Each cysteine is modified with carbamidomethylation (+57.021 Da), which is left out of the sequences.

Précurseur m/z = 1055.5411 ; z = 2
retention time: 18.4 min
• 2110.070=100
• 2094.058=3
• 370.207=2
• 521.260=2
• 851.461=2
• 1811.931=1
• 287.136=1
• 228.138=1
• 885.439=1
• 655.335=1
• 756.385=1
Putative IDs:
#1 NIAAVDATLENLHQVDTTGK (0.90)
Mods: none; Molecular formula: C89H148N26O33; Calculated mass: 2109.0702 Da; Matched intensity: 96%; Cleavages seen: 7 of 19; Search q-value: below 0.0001; Residues whose order the peaks leave open: N1-I2, V5-A7, L9-L12, H13-V15, D16-K20
Assignments: 228.14 -> b2; 370.21 -> b4; 521.26 -> y5; 655.34 -> b7; 756.39 -> b8; 851.46 -> b9-H2O; 885.44 -> y8; 1811.93 -> y17; 2110.07 -> precursor

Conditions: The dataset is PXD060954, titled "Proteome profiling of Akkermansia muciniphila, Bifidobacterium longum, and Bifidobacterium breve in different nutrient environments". The origin of the sample is Akkermansia muciniphila ATCC BAA-835. The sample: strain: ATCC BAA-835; treatment: monoculture; medium: BHI base medium; material: cell pellet; time: 24 h. Proteolysis was carried out with trypsin. Run on timsTOF Pro.